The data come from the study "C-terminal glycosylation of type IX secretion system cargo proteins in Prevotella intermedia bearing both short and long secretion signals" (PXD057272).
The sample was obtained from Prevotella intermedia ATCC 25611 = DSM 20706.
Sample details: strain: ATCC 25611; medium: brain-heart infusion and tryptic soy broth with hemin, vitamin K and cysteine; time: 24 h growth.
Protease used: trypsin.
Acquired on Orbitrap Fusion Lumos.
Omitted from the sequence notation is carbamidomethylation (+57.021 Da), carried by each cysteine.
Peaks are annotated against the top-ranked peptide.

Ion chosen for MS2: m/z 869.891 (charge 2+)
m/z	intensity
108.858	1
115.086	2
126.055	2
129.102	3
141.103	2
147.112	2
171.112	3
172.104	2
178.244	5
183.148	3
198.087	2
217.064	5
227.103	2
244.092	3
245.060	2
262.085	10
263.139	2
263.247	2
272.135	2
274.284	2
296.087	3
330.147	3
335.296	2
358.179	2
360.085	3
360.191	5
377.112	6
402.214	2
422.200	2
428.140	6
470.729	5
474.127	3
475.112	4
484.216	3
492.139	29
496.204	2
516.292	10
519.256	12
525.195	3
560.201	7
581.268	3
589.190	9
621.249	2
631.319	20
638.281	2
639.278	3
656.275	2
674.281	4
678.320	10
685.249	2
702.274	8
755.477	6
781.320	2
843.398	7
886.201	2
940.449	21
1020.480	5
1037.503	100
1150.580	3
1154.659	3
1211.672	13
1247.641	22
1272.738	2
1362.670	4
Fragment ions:
263.14 y2
360.19 y3
516.29 y4
631.32 y5
843.40 y7
422.20 y7(2+)
940.45 y8
470.73 y8(2+)
1037.50 y9
519.26 y9(2+)
1150.58 y10
1247.64 y11
1362.67 y12
262.09 b2
377.11 b3
492.14 b4
589.19 b5
702.27 b6
1020.48 y9-17
198.09 b2-64
245.06 b2-17
360.09 b3-17
428.14 b4-64
474.13 b4-18
475.11 b4-17
525.20 b5-64
638.28 b6-64
685.25 b6-17
781.32 b7-18
674.28 a6
272.14 int(DR)
484.22 int(PDDR)
581.27 int(PPDDR)
678.32 int(PPPDDR)
Best candidate: M[+15.9949]NDDPLPPPDDRPPF
Match probability: 0.99
Next best: none
Formula: C76H111N19O26S; Bonds covered: 11 of 14; Measured neutral mass: 1737.767 Da; Residues the ladder does not order: M1-N2, P9-D10, P14-F15